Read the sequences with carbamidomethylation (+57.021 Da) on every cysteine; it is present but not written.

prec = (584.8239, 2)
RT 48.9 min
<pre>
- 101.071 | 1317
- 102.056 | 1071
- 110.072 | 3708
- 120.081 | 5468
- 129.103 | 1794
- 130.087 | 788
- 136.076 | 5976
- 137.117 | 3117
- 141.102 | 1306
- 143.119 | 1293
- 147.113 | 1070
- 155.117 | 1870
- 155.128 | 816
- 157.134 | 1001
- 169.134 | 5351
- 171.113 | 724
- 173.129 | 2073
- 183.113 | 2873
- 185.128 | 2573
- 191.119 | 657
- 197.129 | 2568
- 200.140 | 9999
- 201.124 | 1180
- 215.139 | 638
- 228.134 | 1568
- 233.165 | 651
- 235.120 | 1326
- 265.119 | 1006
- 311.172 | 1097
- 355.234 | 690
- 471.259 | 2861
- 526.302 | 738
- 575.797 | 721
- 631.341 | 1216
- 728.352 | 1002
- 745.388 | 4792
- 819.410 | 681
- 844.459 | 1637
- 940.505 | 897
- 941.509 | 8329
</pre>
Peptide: NLPVNFEVAR(+10), secure, 99%
PTMs: a heavy SILAC label on R10 | Chemical formula: C46[13C]6H83N11[15N]4O15 | Calculated monoisotopic mass: 1167.6276 Da | Mass error: +4.8 ppm | Intensity explained: 58% | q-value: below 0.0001 | Protein: Double-stranded RNA-binding protein Staufen homolog 1 (STAU1, O95793) | Location: 197-206 | Neutral mass: 1167.633 Da | Stretches of unproven order: N1-L2, F6-E7, V8-A9
Ions assigned: 185.13 y1 +R(+10), 355.23 y3 +VA, 631.34 y5 +FE, 745.39 y6 +N, 844.46 y7 +V, 941.51 y8 +P, 471.26 y8++, 228.13 b2 +NL, 200.14 a2, 143.12 int. VA-CO, 169.13 int. PV-CO, 171.11 int. VA, 197.13 int. PV, 311.17 int. PVN, 102.06 imm. E, 120.08 imm. F

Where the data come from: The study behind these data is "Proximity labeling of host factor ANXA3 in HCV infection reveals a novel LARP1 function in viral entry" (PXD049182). The study looks for host proteins near annexin A3 (ANXA3) in hepatitis C virus-infected hepatoma cells, using BioID2 proximity labeling with SILAC quantification. ANXA3-BioID2 or BioID2-only cells, HCV-infected or uninfected, were biotin-labeled. Digestion: trypsin. Instrument and fragmentation method: Q Exactive, HCD.